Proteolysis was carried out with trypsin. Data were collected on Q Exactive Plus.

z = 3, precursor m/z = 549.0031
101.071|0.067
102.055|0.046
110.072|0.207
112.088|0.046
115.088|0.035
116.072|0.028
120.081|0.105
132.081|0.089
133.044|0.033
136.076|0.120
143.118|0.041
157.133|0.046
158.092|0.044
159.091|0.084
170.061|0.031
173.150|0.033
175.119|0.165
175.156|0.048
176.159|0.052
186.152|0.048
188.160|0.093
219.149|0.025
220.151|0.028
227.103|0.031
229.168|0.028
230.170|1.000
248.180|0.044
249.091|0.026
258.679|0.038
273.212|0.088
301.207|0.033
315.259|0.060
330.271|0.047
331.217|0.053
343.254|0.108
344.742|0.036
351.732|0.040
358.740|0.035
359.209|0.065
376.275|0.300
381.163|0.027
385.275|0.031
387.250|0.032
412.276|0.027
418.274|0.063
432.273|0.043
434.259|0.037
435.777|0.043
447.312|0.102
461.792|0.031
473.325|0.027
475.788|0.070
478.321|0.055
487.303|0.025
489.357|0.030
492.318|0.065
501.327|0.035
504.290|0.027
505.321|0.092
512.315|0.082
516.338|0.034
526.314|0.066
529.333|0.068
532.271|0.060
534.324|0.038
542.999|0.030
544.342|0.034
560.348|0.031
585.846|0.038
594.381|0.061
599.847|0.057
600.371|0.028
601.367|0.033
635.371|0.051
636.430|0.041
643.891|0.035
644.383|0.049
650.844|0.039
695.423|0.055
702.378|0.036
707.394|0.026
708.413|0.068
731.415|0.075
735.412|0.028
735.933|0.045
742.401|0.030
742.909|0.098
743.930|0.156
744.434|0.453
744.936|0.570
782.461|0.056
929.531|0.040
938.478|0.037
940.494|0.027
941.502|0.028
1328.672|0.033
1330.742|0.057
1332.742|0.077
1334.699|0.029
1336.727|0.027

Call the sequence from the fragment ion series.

In neutral form, the 3+ precursor at m/z 549.0031 has a mass of 1643.987 Da.

Reading from the C-terminal end, the y series starts at water plus a proton (19.018):
y1 376.275: +357.257 = K(+229.16)
y2 447.312: +71.037 = A
y3 594.381: +147.069 = F
y4 695.423: +101.042 = T
y5 782.461: +87.038 = S
y6 929.531: +147.070 = F
The whole peptide (MH+) lies 715.46 above the last y ion, matching a gap that fits E + K(+229.16), after taking off the terminal +229.16 (order open)

The steps fix <715.46>FSTFAK[+229.1629], where a mass stands for residues that they leave open.

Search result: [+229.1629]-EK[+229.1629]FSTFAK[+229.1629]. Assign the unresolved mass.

[+229.1629]-EK[+229.1629] accounts for the 715.46 gap (calc. 715.463).
The whole peptide comes to 1643.986 Da, against 1643.987 measured.

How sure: secure
Labelled peaks:
  376.275 y1
  447.312 y2
  594.381 y3
  695.423 y4
  782.461 y5
  929.531 y6
  643.891 y7++
  359.209 b1
  358.740 b2++
  432.273 b3++
  475.788 b4++
  526.314 b5++
  599.847 b6++
  635.371 b7++
  331.217 a1
  542.999 p-H2O+++
  102.055 E immonium
  120.081 F immonium
  230.170 whole tag